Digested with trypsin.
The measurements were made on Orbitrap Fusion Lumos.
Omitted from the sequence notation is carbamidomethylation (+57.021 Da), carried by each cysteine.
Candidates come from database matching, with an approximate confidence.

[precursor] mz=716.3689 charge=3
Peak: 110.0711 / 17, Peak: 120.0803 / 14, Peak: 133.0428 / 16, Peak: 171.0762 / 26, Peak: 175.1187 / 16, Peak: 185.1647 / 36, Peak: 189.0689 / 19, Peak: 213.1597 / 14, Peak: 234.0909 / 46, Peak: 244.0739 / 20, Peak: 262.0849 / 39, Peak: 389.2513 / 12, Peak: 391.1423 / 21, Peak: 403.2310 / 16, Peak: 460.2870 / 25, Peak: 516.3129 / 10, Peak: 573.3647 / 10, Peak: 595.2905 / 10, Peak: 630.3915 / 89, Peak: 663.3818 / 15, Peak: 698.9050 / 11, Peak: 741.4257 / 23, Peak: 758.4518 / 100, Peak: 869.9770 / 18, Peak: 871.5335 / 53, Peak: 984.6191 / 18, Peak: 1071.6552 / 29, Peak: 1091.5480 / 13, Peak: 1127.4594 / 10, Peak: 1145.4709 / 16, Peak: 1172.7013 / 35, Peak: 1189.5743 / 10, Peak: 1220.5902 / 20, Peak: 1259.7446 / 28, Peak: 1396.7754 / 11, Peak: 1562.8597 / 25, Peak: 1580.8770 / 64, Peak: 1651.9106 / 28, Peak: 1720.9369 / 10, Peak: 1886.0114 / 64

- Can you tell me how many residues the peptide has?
  The peptide has 20 residues.

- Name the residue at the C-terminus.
  Arginine (R)

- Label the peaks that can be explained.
  imm. H (110.0711) | imm. F (120.0803) | a1 (133.0428) | y1 (175.1187) | a2 (234.0909) | b2-H2O (244.0739) | b2 (262.0849) | y3 (389.2513) | b3-H2O (391.1423) | y4 (460.2870) | y5 (573.3647) | y6 (630.3915) | y13 2+ (698.9050) | y7-NH3 (741.4257) | y7 (758.4518) | y17 2+ (869.9770) | y8 (871.5335) | y9 (984.6191) | y10 (1071.6552) | b11-H2O (1145.4709) | y11 (1172.7013) | y12 (1259.7446) | y13 (1396.7754) | y15-H2O (1562.8597) | y15 (1580.8770) | y16 (1651.9106) | y17-H2O (1720.9369) | y18 (1886.0114)

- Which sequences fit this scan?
  #1 CTFSAPSHSTSLLQGLATLR - 0.99

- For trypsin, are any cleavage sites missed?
  None were missed.

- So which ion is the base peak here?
  m/z 758.4518 corresponds to y7, i.e. the last 7 residues (QGLATLR), charge 1+.

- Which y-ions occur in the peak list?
  y1, y3, y4, y5, y6, y7, y8, y9, y10, y11, y12, y13, y15, y16, y17 and y18.